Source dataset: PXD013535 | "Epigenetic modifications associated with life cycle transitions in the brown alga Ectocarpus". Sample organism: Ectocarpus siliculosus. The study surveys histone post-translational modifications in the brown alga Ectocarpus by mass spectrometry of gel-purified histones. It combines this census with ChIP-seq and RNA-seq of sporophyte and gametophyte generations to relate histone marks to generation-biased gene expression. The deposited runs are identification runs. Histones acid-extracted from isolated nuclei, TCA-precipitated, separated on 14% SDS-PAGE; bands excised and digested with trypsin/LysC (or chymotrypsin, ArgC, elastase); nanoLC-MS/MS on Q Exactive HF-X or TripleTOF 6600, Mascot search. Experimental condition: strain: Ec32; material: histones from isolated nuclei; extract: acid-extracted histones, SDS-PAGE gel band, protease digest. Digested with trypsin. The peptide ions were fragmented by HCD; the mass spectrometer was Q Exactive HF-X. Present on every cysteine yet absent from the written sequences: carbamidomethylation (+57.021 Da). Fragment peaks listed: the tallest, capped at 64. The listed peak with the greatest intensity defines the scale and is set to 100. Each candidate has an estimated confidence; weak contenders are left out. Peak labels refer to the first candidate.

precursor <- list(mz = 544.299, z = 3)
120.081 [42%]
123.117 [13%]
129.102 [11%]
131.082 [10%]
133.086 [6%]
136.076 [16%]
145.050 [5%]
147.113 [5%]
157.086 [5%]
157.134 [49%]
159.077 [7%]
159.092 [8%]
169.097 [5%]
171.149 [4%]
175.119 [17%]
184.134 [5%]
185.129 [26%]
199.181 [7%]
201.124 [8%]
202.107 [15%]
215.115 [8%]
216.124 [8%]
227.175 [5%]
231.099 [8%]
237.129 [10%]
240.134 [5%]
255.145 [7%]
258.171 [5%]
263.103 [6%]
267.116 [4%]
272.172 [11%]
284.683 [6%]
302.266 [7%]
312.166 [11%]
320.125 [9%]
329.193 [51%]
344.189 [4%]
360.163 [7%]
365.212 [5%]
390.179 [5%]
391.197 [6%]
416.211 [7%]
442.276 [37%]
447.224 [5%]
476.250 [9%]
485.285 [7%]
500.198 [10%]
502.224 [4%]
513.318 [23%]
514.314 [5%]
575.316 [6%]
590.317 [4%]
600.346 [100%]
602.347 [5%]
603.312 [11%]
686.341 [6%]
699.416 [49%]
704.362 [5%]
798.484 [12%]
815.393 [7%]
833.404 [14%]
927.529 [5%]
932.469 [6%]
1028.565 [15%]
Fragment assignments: 120.081 immonium F | 131.082 int SA-CO | 157.134 a2 | 159.077 int SA | 175.119 y1 | 185.129 b2 | 201.124 int VT | 231.099 int TQ(+0.98) | 255.145 y2-NH3 | 263.103 int FD | 272.172 y2 | 312.166 y3-NH3 | 320.125 int FDG | 329.193 y3 | 442.276 y4 | 447.224 b4 | 513.318 y5 | 575.316 a6 | 600.346 y6 | 603.312 b6 | 699.416 y7 | 704.362 b7 | 798.484 y8 | 815.393 b8-H2O | 833.404 b8 | 927.529 y9 | 932.469 b9 | 1028.565 y10
Match: ALFDGVTQ(+0.98)VVSALGPR
Match probability: 99%
Modifications: deamidation on Q8
Formula: C73H119N19O23
Explained intensity: 69%
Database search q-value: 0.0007
Protein match: NADH:ubiquinone oxidoreductase complex I (Esi_0013_0187, D8LEE1)
Taxon: Ectocarpus siliculosus
Observed mass: 1629.875 Da
Order taken from the database: A1-L2, F3-D4, G5-V6